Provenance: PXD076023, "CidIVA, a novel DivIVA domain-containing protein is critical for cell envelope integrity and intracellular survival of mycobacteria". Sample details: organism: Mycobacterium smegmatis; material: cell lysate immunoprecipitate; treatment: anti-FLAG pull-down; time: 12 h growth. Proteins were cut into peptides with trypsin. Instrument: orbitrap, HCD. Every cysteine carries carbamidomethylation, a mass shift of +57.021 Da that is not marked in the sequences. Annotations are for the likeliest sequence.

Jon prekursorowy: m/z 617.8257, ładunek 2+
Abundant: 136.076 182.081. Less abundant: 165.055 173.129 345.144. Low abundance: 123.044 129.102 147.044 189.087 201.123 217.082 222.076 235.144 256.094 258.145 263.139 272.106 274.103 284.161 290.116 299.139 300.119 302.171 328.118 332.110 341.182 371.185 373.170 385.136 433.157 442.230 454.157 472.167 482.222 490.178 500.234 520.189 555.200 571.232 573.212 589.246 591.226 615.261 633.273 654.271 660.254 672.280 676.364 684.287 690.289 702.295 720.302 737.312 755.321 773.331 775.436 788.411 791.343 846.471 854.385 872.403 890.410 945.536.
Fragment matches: 272.106 b3-H2O+ | 290.116 b3+ | 676.364 y6+ | 775.436 y7+ | 846.471 y8+ | 945.536 y9+
Best match: GMTVAVTESLAR
Conf.: high, 90%
Modifications: none; Theoretical neutral mass: 1233.6387 Da; Error: -1.5 ppm; Matched intensity: 4%; Bonds covered: 4 of 11